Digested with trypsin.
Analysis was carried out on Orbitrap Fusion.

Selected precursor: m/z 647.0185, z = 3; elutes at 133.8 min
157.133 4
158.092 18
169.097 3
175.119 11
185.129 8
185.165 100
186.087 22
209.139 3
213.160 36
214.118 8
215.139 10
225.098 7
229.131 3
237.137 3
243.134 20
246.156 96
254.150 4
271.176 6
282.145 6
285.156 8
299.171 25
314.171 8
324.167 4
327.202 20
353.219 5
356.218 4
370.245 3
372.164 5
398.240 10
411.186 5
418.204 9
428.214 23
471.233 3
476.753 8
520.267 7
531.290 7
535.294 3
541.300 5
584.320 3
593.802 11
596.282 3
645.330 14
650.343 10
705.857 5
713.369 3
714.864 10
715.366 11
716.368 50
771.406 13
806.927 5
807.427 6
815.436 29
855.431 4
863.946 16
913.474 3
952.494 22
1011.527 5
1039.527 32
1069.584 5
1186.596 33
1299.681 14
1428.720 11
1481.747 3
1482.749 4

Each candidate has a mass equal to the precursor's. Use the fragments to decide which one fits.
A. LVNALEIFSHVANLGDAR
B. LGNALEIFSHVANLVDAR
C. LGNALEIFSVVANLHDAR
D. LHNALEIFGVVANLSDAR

The answer is A, LVNALEIFSHVANLGDAR.

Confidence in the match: confident, 99%
Annotated peaks: 175.119 [y1], 246.156 [y2], 418.204 [y4], 531.290 [y5], 645.330 [y6], 716.368 [y7], 815.436 [y8], 952.494 [y9], 476.753 [y9(2+)], 1039.527 [y10], 520.267 [y10(2+)], 1186.596 [y11], 593.802 [y11(2+)], 1299.681 [y12], 650.343 [y12(2+)], 1428.720 [y13], 714.864 [y13(2+)], 771.406 [y14(2+)], 806.927 [y15(2+)], 863.946 [y16(2+)], 913.474 [y17(2+)], 213.160 [b2], 327.202 [b3], 398.240 [b4], 158.092 [y1-NH3], 229.131 [y2-NH3], 705.857 [y13-H2O(2+)], 855.431 [y16-NH3(2+)], 185.165 [a2], 370.245 [a4], 157.133 [int(AL-CO)], 185.129 [int(AL)], 186.087 [int(NA)], 209.139 [int(HV-CO)], 214.118 [int(VN)], 215.139 [int(LE-CO)], 225.098 [int(SH)], 237.137 [int(HV)], 243.134 [int(LE)], 285.156 [int(VNA)], 299.171 [int(NAL)], 314.171 [int(ALE)], 324.167 [int(SHV)], 356.218 [int(LEI)], 372.164 [int(FSH)], 428.214 [int(NALE)], 471.233 [int(FSHV)], 715.366 [y13(2+) 13C], 807.427 [y15(2+) 13C]